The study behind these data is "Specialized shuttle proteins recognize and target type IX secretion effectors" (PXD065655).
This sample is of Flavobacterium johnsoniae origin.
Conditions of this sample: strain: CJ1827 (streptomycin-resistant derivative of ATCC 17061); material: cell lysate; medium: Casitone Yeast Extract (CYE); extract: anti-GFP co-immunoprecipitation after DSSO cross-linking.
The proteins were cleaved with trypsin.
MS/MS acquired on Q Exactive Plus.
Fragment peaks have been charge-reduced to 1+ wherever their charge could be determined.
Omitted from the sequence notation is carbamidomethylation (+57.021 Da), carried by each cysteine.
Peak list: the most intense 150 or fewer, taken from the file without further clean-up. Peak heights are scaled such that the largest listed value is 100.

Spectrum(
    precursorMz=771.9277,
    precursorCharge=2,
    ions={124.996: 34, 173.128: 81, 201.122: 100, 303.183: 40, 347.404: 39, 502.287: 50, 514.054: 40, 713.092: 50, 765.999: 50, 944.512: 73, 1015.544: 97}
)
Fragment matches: [(944.512, "y8"), (1015.544, "y9"), (201.122, "b2"), (173.128, "a2")]
Peptide: SILDVANTNINLQK (prob. 0.60); else anything else (prob. 0.40)
Observed mass: 1541.841 Da